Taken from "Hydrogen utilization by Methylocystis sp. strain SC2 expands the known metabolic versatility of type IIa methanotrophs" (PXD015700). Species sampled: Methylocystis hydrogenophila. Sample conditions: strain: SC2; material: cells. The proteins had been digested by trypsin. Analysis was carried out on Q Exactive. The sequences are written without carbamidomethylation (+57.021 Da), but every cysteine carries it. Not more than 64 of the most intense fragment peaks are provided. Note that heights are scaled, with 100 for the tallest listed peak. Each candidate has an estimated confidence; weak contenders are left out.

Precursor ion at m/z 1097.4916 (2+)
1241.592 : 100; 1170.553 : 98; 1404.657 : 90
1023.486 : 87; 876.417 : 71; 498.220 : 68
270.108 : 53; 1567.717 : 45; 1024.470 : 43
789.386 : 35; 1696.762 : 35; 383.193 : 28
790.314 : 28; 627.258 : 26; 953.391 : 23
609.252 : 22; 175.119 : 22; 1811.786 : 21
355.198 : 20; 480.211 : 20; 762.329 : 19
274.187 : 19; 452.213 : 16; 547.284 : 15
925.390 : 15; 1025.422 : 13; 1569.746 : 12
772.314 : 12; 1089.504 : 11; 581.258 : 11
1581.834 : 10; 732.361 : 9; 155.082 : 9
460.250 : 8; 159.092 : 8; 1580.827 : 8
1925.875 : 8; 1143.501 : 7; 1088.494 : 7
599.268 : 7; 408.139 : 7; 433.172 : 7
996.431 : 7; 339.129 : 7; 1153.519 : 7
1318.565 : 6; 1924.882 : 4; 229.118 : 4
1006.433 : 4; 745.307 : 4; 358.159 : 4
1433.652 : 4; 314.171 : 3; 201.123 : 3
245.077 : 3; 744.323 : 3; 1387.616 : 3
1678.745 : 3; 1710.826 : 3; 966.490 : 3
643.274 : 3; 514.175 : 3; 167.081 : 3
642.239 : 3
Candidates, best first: {"PGDLDEYYAFFSGGQSGEVR": "99%"}
Mods: none | Calculated monoisotopic mass: 2192.9651 Da | Share of listed intensity explained: 81% | Bonds covered: 16 of 19 | Protein: Nitrous-oxide reductase (nosZ, A0A9W6GZE9) | Residues: 60-79
What each peak is: [(155.082, "b2"), (175.119, "y1"), (201.123, "internal DL-CO"), (229.118, "internal DL"), (245.077, "internal DE"), (270.108, "b3"), (274.187, "y2"), (355.198, "a4"), (358.159, "internal LDE"), (383.193, "b4"), (408.139, "internal DEY"), (460.250, "y4"), (480.211, "b5-H2O"), (498.220, "b5"), (547.284, "y5"), (599.268, "a6"), (609.252, "b6-H2O"), (627.258, "b6"), (732.361, "y7"), (772.314, "b7-H2O"), (789.386, "y8"), (876.417, "y9"), (925.390, "a8"), (953.391, "b8"), (1023.486, "y10"), (1088.494, "precursor-H2O^2"), (1153.519, "y11-NH3"), (1170.553, "y11"), (1241.592, "y12"), (1318.565, "b11"), (1387.616, "y13-NH3"), (1404.657, "y13"), (1567.717, "y14"), (1678.745, "y15-H2O"), (1696.762, "y15"), (1811.786, "y16"), (1924.882, "y17"), (1925.875, "y17 iso1")]